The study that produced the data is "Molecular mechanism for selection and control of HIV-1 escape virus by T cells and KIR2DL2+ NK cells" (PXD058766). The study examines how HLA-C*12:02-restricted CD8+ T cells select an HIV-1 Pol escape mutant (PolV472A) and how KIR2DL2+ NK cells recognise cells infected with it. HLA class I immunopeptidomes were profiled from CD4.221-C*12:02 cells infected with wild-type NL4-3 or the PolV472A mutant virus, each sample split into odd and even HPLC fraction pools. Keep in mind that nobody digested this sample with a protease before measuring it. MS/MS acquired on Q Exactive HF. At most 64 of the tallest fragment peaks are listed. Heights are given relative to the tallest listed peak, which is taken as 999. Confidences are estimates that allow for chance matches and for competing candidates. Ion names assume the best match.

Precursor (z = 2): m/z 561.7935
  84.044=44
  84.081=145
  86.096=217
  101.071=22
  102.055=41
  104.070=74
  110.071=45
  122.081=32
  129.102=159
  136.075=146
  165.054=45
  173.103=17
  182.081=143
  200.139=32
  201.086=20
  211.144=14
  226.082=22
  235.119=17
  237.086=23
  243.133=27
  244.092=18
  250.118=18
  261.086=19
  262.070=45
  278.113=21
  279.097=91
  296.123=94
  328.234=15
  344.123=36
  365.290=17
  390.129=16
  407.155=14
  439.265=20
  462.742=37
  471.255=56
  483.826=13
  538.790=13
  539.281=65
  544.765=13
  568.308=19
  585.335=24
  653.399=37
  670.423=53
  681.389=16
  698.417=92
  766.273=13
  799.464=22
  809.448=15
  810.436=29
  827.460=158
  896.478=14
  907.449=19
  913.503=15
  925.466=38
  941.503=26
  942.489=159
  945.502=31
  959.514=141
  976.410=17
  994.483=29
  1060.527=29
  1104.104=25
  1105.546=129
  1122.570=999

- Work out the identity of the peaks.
  - y1 +Y, 182.08
- y2 +N, 296.12
- y8, 994.48
- b2 +KA, 200.14
- b3 +K, 328.23
- b5 +EQ, 585.34
- b6 +I, 698.42
- b7 +E, 827.46
- b8 +N, 941.50
- b8 2+, 471.26
- y2-H2O, 278.11
- y2-NH3, 279.10
- y3-H2O, 407.16
- b4-H2O, 439.27
- b5-NH3, 568.31
- b6-NH3, 681.39
- b7-H2O, 809.45
- b7-NH3, 810.44
- b8-NH3 2+, 462.74
- a6, 670.42
- a7, 799.46
- a8, 913.50
- prec, 1122.57
- Imm-E-H2O, 84.04
- Imm-K-NH3, 84.08
- Imm-L/I, 86.10
- Imm-Q, 101.07
- Imm-E, 102.06
- Imm-Y, 136.08

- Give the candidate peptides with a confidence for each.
  KAKEQIENY
How sure: confident, 99%
Runners-up: none found

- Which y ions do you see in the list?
  y1, y2 and y8.

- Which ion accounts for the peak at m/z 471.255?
  The ion at m/z 471.255 is b8 2+, corresponding to the first 8 residues (KAKEQIEN), charge 2+.